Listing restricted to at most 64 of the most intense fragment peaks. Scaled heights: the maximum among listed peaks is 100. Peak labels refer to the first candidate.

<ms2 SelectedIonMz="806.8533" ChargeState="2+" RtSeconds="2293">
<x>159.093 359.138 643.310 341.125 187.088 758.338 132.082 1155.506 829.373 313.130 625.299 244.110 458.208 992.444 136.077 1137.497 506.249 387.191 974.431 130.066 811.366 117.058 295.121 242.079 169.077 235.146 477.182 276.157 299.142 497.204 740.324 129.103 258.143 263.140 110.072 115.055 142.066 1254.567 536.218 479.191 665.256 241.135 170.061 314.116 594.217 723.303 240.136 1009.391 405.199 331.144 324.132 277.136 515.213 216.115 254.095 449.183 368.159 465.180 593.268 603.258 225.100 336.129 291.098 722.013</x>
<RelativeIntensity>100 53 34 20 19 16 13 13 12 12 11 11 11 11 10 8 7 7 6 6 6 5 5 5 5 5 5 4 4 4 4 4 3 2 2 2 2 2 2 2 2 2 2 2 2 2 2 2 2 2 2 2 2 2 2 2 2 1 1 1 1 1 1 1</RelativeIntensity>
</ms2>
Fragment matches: 110.072 H immonium, 129.103 y(1)-H2O, 136.077 Y immonium, 159.093 W immonium, 216.115 internal GW-CO, 235.146 internal VY-CO, 244.110 internal GW, 258.143 y(2)-H2O, 263.140 internal VY, 276.157 y(2), 324.132 internal AN[Deamidated]H, 331.144 a(3), 341.125 b(3)-H2O, 359.138 b(3), 368.159 internal HTE, 387.191 y(3)-H2O, 405.199 y(3), 458.208 b(4), 497.204 internal HTEE, 506.249 y(4), 603.258 b(5)-H2O, 625.299 y(5)-H2O, 643.310 y(5), 740.324 y(6)-H2O, 758.338 y(6), 811.366 y(7)-H2O, 829.373 y(7), 974.431 y(8)-H2O, 992.444 y(8), 1137.497 y(9)-H2O, 1155.506 y(9), 1254.567 y(10)
Sequence: DGWVYYAN[Deamidated]HTEEK (high, 99%)
Mods: deamidation on N8; Molecular formula: C73H97N17O25; Calculated mass: 1611.6842 Da; Precursor error: +4.9 ppm; Explained intensity: 76%; Protein: WW domain-containing oxidoreductase (WWOX, Q9NZC7); Residues: 29-41; Residues the ladder does not order: D1-W3, E12-K13

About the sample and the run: Species sampled: Homo sapiens. The protein sample was treated with trypsin for digestion. Ion dissociation was performed by HCD.